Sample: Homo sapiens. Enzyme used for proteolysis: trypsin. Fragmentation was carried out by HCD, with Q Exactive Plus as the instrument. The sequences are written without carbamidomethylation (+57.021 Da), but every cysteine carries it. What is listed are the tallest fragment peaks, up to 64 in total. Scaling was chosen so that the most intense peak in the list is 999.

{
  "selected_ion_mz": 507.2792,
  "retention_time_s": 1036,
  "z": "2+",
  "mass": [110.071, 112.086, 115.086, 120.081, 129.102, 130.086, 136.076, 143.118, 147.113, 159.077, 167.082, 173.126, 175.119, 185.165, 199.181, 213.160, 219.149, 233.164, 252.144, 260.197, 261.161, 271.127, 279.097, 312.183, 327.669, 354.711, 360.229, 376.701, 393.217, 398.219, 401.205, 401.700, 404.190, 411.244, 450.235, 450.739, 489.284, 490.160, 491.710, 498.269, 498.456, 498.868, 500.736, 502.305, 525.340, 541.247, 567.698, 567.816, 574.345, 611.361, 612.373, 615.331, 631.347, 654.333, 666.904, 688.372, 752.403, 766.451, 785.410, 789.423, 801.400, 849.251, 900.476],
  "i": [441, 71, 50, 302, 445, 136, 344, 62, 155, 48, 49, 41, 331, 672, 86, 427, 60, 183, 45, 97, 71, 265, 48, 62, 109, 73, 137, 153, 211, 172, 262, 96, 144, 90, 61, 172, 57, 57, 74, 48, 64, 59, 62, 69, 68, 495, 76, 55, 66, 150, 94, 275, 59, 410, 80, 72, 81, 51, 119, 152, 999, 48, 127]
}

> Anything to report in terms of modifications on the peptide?
No modification to report.

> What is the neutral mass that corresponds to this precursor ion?
It is 1012.544 Da, since (m/z − 1.00728) × 2 gives that value.

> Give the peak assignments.
175.119 is y1+, 404.190 is y3+, 541.247 is y4+, 271.127 is y4++, 654.333 is y5+, 327.669 is y5++, 801.400 is y6+, 401.205 is y6++, 900.476 is y7+, 450.739 is y7++, 213.160 is b2+, 360.229 is b3+, 185.165 is a2+, 498.269 is p-H2O++, 233.164 is internal FL-CO, 261.161 is internal FL, 398.219 is internal FLH, 110.071 is H immonium, 112.086 is R-NH3 immonium, 120.081 is F immonium

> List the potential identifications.
IVFLHNDR (confident)

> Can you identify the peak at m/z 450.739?
Peak m/z 450.739 -> y7++: the last 7 residues (VFLHNDR), charge 2+.

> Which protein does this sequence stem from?
Nucleolar protein 10 (NOL10, Q9BSC4), residues 110 to 117.